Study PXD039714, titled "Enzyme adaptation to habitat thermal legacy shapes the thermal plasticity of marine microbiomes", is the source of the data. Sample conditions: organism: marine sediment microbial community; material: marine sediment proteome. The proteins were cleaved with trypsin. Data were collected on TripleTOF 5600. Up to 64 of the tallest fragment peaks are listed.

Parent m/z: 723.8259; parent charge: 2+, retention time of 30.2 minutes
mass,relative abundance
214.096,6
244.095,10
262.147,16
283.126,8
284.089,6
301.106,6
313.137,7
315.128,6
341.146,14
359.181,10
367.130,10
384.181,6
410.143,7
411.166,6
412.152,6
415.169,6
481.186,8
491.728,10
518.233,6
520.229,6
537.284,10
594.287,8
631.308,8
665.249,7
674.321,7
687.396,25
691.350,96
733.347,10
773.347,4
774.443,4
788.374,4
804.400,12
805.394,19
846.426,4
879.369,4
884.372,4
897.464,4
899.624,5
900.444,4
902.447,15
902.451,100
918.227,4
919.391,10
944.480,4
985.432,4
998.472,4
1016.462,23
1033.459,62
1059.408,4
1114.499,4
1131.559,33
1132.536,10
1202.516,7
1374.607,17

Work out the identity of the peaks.
y2 +SR 262.147, y4 +EE 520.229, y6 +NV 733.347, y7 +A 804.400, y9 +ND 1033.459, y10 +V 1132.536, b3 +GGE 244.095, b4 +A 315.128, y10-H2O 1114.499

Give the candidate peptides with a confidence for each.
GGEAVNDANVEESR
Est. probability: 0.99

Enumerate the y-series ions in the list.
y2, y4, y6, y7, y9 and y10.

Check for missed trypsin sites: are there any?
None present.

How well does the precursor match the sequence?
-0.7 ppm, based on a calculated m/z of 723.8264.

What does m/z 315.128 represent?
The peak at m/z 315.128 is the ion b4, which here means the first 4 residues (GGEA), charge 1+.